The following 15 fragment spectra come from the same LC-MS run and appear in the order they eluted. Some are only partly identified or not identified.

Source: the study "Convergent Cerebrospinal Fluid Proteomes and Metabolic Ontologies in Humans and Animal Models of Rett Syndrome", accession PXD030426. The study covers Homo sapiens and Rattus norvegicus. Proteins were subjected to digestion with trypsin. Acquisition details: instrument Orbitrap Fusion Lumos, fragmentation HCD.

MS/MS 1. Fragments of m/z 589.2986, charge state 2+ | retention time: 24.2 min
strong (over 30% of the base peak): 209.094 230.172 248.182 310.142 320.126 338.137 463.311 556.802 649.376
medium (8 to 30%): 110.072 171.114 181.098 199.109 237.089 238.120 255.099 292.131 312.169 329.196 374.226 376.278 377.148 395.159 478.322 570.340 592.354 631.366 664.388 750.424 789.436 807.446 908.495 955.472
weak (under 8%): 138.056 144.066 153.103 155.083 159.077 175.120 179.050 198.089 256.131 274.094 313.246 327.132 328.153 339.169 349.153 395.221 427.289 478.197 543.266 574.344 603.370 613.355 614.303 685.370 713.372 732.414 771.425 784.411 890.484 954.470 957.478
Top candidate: (+229.16)-M(+15.99)DDAVAPGR as its M+1 isotope
Assignment confidence: uncertain, 50%
Other possibilities: other, uncertain, 50%
Annotated peaks:
175.120: y1
329.196: y3
570.340: y6
685.370: y7
312.169: y3-NH3
614.303: b4-CH4SO
556.802: prec-CH4SO²⁺
230.172: whole tag

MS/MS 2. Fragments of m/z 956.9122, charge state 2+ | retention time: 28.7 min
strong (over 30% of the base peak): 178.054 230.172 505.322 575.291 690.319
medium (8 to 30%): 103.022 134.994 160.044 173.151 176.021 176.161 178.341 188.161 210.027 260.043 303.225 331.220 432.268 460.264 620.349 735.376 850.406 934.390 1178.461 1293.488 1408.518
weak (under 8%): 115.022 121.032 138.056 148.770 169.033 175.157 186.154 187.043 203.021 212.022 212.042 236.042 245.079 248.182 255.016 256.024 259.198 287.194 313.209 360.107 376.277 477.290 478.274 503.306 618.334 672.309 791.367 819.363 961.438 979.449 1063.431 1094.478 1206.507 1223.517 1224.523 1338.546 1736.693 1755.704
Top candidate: (+229.16)-ESEDEDEEEEERR as its M+3 isotope
Assignment confidence: secure, 99%
Annotated peaks:
331.220: y2
460.264: y3
575.291: b3
690.319: b4
819.363: b5
934.390: b6
1063.431: b7
313.209: y2-H2O
672.309: b4-H2O
791.367: a5
230.172: whole tag

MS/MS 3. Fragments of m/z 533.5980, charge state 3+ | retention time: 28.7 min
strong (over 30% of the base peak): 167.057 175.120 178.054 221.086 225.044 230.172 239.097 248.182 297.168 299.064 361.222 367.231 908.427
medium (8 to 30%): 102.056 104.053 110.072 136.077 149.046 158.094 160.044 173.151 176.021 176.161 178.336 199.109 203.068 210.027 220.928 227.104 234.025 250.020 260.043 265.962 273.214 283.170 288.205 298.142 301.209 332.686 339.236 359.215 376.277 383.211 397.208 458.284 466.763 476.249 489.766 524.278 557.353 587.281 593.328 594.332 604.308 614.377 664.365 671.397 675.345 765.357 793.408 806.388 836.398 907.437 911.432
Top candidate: (+229.16)-HPEAEMAQN(+0.98)SVR
Assignment confidence: secure, 99%
Annotated peaks:
175.120: y1
361.222: y3
476.249: y4
604.308: y5
675.345: y6
806.388: y7
367.231: b1
593.328: b3
297.168: b3²⁺
664.365: b4
332.686: b4²⁺
793.408: b5
397.208: b5²⁺
158.094: y1-NH3
587.281: y5-NH3
339.236: a1
298.142: PEA internal
102.056: imm(E)
104.053: imm(M)
110.072: imm(H)
230.172: whole tag

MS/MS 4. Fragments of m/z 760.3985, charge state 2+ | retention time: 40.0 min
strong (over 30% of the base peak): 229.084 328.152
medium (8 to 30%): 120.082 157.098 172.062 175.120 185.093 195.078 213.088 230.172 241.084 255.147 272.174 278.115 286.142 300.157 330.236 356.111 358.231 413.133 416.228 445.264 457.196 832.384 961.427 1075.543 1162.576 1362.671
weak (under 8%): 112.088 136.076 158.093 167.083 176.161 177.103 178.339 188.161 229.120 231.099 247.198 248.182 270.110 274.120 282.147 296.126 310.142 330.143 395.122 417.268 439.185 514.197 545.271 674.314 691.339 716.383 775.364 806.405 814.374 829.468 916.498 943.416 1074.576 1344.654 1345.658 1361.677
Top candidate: (+229.16)-QSPSSLSASVGDR
Assignment confidence: secure, 99%
Annotated peaks:
175.120: y1
691.339: y7
1075.543: y11
1162.576: y12
358.231: b1
445.264: b2
716.383: b5
829.468: b6
916.498: b7
1074.576: b9
158.093: y1-NH3
330.143: y3-NH3
674.314: y7-NH3
330.236: a1
417.268: a2
112.088: imm(R-NH3)
230.172: whole tag

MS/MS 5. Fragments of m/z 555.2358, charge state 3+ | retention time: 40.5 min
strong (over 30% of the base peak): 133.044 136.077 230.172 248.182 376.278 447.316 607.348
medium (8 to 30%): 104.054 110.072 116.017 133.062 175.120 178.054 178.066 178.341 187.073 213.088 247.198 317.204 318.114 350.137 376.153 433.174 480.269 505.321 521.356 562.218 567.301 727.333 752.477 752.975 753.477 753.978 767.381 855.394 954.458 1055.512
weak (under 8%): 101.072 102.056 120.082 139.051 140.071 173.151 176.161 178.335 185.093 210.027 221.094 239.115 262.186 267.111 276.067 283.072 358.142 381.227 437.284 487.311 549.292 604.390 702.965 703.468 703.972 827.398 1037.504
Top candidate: ETYGEMADC(+57.02)C(+57.02)AK(+229.16)
Assignment confidence: favoured, 80%
Other possibilities: other, outside chance, 20%
Annotated peaks:
376.278: y1
447.316: y2
607.348: y3
767.381: y4
213.088: b2-H2O
376.153: b3-H2O
433.174: b4-H2O
562.218: b5-H2O
102.056: a1
318.114: GEM internal
350.137: YGE internal
104.054: imm(M)
133.044: imm(C(cam))
136.077: imm(Y)
230.172: whole tag

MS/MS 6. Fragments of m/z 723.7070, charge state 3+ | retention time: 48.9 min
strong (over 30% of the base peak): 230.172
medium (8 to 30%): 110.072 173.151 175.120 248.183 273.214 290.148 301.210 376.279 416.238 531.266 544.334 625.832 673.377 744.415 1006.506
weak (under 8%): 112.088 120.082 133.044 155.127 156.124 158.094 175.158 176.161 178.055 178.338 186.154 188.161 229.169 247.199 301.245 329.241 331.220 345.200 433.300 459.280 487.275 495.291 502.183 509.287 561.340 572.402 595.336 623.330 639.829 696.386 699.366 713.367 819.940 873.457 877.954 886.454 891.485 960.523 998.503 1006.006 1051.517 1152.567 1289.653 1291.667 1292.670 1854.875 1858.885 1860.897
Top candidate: (+229.16)-ADDK(+229.16)ETC(+57.02)FAEE(-18.01)GK(+229.16)
Assignment confidence: favoured, 80%
Other possibilities: (+229.16)-ADDK(+229.16)ETC(+57.02)FAE(-18.01)EGK(+229.16), outside chance, 10%
Annotated peaks (top candidate):
376.279: y1
433.300: y2
544.334: y3
673.377: y4
744.415: y5
891.485: y6
1051.517: y7
1152.567: y8
819.940: y10²⁺
301.210: b1
416.238: b2
531.266: b3
509.287: b5²⁺
639.829: b7²⁺
713.367: b8²⁺
273.214: a1
120.082: imm(F)
133.044: imm(C(cam))
230.172: whole tag

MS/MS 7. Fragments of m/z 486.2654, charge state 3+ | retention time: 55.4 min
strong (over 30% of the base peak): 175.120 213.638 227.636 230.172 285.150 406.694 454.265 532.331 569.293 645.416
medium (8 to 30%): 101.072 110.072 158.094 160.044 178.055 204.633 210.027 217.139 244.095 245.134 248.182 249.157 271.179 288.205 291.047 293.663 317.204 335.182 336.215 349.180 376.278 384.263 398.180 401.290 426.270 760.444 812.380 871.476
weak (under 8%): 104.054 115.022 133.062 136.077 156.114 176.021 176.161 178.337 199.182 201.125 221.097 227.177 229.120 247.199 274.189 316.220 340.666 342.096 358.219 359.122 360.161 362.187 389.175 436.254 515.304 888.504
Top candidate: (+229.16)-SHDQDIMLLR
Assignment confidence: secure, 99%
Annotated peaks:
175.120: y1
288.205: y2
401.290: y3
532.331: y4
645.416: y5
760.444: y6
888.504: y7
335.182: y8³⁺
317.204: b1
454.265: b2
227.636: b2²⁺
569.293: b3
285.150: b3²⁺
349.180: b4²⁺
812.380: b5
406.694: b5²⁺
158.094: y1-NH3
271.179: y2-NH3
384.263: y3-NH3
515.304: y4-NH3
871.476: y7-NH3
436.254: b2-H2O
340.666: b4-NH3²⁺
398.180: b5-NH3²⁺
426.270: a2
199.182: LL-CO internal
201.125: DI-CO internal
217.139: IM-CO internal
227.177: LL internal
229.120: DI internal
244.095: DQ internal
245.134: IM internal
358.219: IML internal
359.122: DQD internal
360.161: DIM internal
101.072: imm(Q)
104.054: imm(M)
110.072: imm(H)
230.172: whole tag

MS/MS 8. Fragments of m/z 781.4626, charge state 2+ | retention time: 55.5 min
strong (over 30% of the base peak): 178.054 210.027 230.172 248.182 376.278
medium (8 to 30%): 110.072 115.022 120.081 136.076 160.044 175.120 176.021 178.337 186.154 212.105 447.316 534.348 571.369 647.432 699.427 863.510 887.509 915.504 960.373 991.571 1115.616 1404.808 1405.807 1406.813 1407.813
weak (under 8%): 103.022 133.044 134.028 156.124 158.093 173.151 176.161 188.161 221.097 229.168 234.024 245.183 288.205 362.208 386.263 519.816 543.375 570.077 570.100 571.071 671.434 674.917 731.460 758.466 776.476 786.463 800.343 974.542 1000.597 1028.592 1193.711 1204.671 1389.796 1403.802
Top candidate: (+229.16)-IK(+100.02)QSELSAK(+229.16)
Assignment confidence: probable, 90%
Annotated peaks:
376.278: y1
447.316: y2
534.348: y3
647.432: y4
776.476: y5
863.510: y6
991.571: y7
571.369: b2
699.427: b3
786.463: b4
915.504: b5
1028.592: b6
1115.616: b7
758.466: y5-H2O
974.542: y7-NH3
543.375: a2
671.434: a3
887.509: a5
1000.597: a6
230.172: whole tag

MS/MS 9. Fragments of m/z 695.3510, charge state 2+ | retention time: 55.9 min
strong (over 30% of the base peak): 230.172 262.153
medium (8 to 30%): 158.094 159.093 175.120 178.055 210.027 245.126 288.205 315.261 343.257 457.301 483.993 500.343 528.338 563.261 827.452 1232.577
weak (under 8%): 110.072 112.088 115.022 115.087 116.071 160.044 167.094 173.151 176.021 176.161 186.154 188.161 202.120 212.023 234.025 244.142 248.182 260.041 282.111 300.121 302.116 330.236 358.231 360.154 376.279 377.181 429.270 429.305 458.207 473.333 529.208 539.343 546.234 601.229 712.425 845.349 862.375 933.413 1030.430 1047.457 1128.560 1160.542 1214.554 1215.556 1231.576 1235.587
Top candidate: (+229.16)-LNAPSDWDSR
Assignment confidence: secure, 99%
Annotated peaks:
175.120: y1
262.153: y2
377.181: y3
563.261: y4
862.375: y7
933.413: y8
1047.457: y9
343.257: b1
457.301: b2
528.338: b3
712.425: b5
827.452: b6
1128.560: b8
158.094: y1-NH3
244.142: y2-H2O
245.126: y2-NH3
360.154: y3-NH3
546.234: y4-NH3
845.349: y7-NH3
458.207: y8-H2O²⁺
1030.430: y9-NH3
315.261: a1
429.305: a2
500.343: a3
282.111: PSD-H2O internal
300.121: PSD internal
302.116: DW internal
601.229: PSDWD internal
112.088: imm(R-NH3)
159.093: imm(W)
230.172: whole tag

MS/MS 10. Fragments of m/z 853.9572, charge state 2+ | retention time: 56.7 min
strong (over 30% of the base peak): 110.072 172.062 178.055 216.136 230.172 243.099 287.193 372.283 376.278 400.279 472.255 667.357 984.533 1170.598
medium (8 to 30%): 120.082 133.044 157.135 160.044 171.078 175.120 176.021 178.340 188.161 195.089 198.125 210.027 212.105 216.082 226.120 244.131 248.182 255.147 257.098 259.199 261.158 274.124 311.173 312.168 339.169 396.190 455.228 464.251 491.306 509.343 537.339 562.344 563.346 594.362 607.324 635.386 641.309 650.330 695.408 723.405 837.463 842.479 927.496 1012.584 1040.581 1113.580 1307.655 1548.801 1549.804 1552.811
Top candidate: (+229.16)-GLHGEFGLP(+15.99)GPAGPR
Assignment confidence: outside chance, 35%
Other possibilities: other, favoured, 65%
Annotated peaks:
175.120: y1
667.357: y7
837.463: y9
984.533: y10
1113.580: y11
1170.598: y12
1307.655: y13
287.193: b1
400.279: b2
537.339: b3
594.362: b4
723.405: b5
927.496: b7
464.251: b7²⁺
1040.581: b8
255.147: y2-NH3
312.168: y3-NH3
650.330: y7-NH3
259.199: a1
372.283: a2
509.343: a3
695.408: a5
1012.584: a8
171.078: P(+15.99)G internal
195.089: HG internal
226.120: GPA internal
339.169: P(+15.99)GPA internal
396.190: P(+15.99)GPAG internal
110.072: imm(H)
120.082: imm(F)
230.172: whole tag

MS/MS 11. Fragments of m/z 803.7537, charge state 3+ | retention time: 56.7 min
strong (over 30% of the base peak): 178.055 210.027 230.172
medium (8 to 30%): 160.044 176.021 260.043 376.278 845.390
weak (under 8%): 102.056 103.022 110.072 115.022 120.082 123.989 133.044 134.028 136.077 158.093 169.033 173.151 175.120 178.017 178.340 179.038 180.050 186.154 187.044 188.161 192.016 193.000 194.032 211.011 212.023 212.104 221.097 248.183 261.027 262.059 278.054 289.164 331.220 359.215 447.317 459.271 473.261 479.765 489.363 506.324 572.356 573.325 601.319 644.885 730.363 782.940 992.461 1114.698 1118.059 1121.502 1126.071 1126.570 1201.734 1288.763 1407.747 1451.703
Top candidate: (+229.16)-EGGQEDFESSGAGK(+229.16)IGLGGR
Assignment confidence: secure, 99%
Annotated peaks:
175.120: y1
289.164: y3
459.271: y5
572.356: y6
1114.698: y10
1201.734: y11
1288.763: y12
644.885: y12²⁺
782.940: y14²⁺
359.215: b1
473.261: b3
601.319: b4
730.363: b5
845.390: b6
992.461: b7
1121.502: b8
158.093: y1-NH3
331.220: a1
573.325: a4
102.056: imm(E)
120.082: imm(F)
230.172: whole tag

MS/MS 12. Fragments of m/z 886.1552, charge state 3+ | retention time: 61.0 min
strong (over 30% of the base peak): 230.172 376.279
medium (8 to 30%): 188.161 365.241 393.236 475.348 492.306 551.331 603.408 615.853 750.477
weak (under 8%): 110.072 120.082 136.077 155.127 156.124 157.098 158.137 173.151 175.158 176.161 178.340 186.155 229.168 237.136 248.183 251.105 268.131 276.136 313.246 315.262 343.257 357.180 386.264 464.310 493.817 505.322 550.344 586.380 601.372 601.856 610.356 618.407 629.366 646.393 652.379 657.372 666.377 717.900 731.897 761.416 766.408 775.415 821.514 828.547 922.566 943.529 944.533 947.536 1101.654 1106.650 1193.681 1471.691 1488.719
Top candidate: (+229.16)-YVHK(+229.16)DETMSPSTAFQVK(+229.16) as its M+1 isotope
Assignment confidence: secure, 99%
Annotated peaks:
376.279: y1
475.348: y2
603.408: y3
750.477: y4
821.514: y5
922.566: y6
1106.650: y8
1193.681: y9
393.236: b1
492.306: b2
629.366: b3
493.817: b4²⁺
1101.654: b5
551.331: b5²⁺
615.853: b6²⁺
666.377: b7²⁺
731.897: b8²⁺
775.415: b9²⁺
586.380: y3-NH3
657.372: b7-H2O²⁺
766.408: b9-H2O²⁺
365.241: a1
464.310: a2
601.372: a3
237.136: VH internal
276.136: FQ internal
357.180: PSTA internal
610.356: HK(+229.16)D internal
110.072: imm(H)
120.082: imm(F)
136.077: imm(Y)
230.172: whole tag

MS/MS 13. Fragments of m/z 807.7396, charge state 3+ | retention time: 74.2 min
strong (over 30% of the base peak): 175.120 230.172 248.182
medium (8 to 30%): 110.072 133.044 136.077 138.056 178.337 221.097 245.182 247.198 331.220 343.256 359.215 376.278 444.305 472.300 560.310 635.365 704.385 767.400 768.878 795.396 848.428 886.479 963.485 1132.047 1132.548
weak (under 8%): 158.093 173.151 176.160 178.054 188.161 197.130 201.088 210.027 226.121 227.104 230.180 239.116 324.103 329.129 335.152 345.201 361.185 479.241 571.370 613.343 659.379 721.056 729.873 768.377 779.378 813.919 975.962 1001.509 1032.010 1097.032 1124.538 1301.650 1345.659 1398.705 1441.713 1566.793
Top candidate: (+229.16)-EIYC(+57.02)PAPPQIDNGIIQGER and a sodium ion in place of a proton (+21.982 Da), position not fixed by the fragments
Assignment confidence: probable, 90%
Annotated peaks:
175.120: y1
361.185: y3
886.479: y8
729.873: y13²⁺
813.919: y15²⁺
1032.010: y18²⁺
359.215: b1
472.300: b2
635.365: b3
795.396: b4
963.485: b6
158.093: y1-NH3
1441.713: y13-NH3
331.220: a1
444.305: a2
767.400: a4
329.129: C(+57.02)PA internal
133.044: imm(C(cam))
136.077: imm(Y)
230.172: whole tag

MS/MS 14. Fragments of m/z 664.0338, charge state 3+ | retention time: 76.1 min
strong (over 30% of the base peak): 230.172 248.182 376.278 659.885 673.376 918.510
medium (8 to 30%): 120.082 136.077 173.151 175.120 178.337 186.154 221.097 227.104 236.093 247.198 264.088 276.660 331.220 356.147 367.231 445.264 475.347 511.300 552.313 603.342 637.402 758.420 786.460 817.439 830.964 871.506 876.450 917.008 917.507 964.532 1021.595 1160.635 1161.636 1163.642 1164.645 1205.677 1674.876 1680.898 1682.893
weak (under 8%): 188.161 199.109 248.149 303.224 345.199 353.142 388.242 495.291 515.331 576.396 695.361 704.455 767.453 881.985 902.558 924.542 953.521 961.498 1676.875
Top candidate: (+229.16)-HQGLPQ(+0.98)EVLNENLLR
Assignment confidence: uncertain, 50%
Other possibilities: (+229.16)-HQGLPQEVLNENLLR as its M+1 isotope, outside chance, 10%; other, uncertain, 40%
Annotated peaks (top candidate):
175.120: y1
515.331: y4
758.420: y6
871.506: y7
367.231: b1
495.291: b2
248.149: b2²⁺
552.313: b3
276.660: b3²⁺
230.172: whole tag

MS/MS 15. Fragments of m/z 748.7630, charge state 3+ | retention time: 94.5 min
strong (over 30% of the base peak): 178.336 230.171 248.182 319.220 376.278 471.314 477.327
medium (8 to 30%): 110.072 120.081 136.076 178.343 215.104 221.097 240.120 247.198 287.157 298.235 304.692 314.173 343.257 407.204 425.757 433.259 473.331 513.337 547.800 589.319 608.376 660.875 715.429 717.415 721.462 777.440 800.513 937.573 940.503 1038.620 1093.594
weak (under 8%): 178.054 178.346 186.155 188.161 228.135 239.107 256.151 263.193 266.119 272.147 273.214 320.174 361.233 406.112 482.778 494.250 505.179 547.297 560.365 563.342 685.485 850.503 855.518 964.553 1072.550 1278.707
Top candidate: (+229.16)-LQHLENELTHD(-18.01)IITK(+229.16)
Assignment confidence: uncertain, 45%
Other possibilities: (+229.16)-LQHLENELTHDIIT(-18.01)K(+229.16), outside chance, 5%; other, uncertain, 50%
Annotated peaks (top candidate):
376.278: y1
477.327: y2
800.513: y5
937.573: y6
1038.620: y7
343.257: b1
471.314: b2
608.376: b3
304.692: b3²⁺
721.462: b4
361.233: b4²⁺
850.503: b5
425.757: b5²⁺
964.553: b6
482.778: b6²⁺
1093.594: b7
547.297: b7²⁺
685.485: y4-H2O
110.072: imm(H)
230.171: whole tag